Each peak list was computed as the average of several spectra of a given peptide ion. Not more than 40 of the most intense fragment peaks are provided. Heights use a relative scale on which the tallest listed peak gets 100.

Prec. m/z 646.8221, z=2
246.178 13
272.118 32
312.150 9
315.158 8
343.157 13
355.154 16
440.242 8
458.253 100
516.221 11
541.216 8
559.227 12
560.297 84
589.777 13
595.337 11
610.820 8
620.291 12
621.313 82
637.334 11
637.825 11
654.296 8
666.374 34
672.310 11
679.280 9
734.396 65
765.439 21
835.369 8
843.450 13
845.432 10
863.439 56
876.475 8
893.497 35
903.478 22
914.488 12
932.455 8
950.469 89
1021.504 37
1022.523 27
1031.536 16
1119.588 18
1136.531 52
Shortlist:
1. GVDASELYPDVK (99%)
PTMs: none | Chemical formula: C57H89N13O21 | Explained intensity: 64% | Protein: Isoflavone reductase homolog IRL (IRL, P52580) | Residues the ladder does not order: G1-V2, P9-D10, V11-K12
Ion assignments: 246.178: y2, 272.118: b3, 312.150: int. PDV, 315.158: a4, 343.157: b4, 440.242: y4-H2O, 458.253: y4, 541.216: b6-H2O, 559.227: b6, 621.313: y5, 654.296: b7-H2O, 672.310: b7, 734.396: y6, 835.369: b8, 845.432: y7-H2O, 863.439: y7, 950.469: y8, 1021.504: y9, 1022.523: y9 iso1, 1136.531: y10

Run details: Taxon: Zea mays. These are CID spectra.